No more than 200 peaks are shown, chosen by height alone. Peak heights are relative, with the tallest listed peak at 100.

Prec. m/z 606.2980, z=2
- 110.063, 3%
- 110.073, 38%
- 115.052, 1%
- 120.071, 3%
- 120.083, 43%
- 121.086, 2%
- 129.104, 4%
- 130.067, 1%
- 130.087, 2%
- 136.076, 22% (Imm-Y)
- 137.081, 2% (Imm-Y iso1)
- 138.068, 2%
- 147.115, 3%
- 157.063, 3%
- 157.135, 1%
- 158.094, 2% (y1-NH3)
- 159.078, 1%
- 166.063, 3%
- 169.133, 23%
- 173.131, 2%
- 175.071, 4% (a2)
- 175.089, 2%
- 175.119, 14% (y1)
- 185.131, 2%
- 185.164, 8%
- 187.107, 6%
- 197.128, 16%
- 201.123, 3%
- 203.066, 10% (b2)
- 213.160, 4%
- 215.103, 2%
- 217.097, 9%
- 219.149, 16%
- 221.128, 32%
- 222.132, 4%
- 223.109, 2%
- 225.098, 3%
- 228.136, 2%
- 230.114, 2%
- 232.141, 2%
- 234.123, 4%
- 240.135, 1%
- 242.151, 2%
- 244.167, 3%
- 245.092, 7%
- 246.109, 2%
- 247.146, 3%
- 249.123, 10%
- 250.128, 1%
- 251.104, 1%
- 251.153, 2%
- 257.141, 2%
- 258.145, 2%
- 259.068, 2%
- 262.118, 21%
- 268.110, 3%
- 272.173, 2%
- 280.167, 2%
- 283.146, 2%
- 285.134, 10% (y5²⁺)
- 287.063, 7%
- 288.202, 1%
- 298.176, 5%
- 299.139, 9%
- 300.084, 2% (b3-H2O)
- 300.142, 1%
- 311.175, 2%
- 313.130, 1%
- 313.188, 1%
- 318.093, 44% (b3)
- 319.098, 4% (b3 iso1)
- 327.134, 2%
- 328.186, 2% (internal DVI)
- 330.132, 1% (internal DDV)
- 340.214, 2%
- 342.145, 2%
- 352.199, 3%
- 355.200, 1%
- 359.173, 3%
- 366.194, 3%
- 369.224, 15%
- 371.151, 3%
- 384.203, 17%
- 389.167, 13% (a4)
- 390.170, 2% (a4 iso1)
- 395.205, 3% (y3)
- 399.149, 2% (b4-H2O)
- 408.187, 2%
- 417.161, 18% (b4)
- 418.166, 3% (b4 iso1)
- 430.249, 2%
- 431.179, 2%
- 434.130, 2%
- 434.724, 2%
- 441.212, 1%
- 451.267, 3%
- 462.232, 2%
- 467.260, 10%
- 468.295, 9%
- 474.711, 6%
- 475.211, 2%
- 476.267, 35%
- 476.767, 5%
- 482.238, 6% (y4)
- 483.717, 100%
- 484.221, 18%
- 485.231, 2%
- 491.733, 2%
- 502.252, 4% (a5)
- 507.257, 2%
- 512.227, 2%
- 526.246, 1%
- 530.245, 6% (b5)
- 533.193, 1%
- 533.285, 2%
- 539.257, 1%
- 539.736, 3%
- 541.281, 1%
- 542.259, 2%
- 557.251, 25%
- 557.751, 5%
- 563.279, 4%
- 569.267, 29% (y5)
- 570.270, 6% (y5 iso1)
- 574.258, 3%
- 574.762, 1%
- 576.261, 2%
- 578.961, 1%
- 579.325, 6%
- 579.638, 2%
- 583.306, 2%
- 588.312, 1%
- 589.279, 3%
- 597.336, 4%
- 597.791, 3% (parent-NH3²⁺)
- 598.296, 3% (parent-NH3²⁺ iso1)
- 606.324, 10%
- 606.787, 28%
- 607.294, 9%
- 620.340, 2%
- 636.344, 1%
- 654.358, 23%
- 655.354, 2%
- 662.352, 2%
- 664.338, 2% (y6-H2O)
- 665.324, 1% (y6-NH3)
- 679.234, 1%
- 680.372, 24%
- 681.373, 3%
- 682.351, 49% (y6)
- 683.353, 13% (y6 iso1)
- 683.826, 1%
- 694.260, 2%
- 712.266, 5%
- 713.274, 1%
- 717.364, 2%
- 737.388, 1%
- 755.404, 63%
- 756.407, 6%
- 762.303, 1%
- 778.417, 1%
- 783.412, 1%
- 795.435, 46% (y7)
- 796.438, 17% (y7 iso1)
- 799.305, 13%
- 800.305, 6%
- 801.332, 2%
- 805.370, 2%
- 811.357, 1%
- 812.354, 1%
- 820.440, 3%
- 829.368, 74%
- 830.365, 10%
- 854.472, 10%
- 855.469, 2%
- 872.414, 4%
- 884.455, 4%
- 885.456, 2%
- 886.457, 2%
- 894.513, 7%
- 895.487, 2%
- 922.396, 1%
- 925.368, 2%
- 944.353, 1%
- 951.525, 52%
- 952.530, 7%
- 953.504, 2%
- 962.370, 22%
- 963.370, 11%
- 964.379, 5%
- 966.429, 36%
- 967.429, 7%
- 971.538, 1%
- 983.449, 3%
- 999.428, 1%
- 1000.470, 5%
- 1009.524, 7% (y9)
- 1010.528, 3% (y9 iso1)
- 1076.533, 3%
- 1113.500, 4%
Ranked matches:
* SDDVILSSGYR (prob. 0.99)
Molecular formula: C51H82N14O20 | Precursor mass error: -1.3 ppm | Matched intensity: 23% | Backbone bonds with an ion: 8 of 10 | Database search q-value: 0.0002 | Source protein: Acyl-coenzyme A synthetase ACSM3, mitochondrial (Acsm3, Q6SKG1) | Protein positions: 471-481 | Organism: Rattus norvegicus | Measured neutral mass: 1210.581 Da | Order not fixed by the main ion series: S1-D2, G9-Y10
Probable co-eluting peptide: VFHC[Methylthio]TQYIR (2+, m/z 606.79): 247.15: b2; 288.20: y2; 384.20: b3; 451.27: y3; 579.33: y4; 680.37: y5; 762.30: b6; 829.37: y6; 925.37: b7; 966.43: y7; 1113.50: y8

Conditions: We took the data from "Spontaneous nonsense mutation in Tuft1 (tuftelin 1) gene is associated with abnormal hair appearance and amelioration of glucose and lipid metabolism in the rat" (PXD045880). Taxon: Rattus norvegicus. Digestion enzyme: trypsin. Fragmentation was carried out by HCD, with Orbitrap Exploris 480 as the instrument.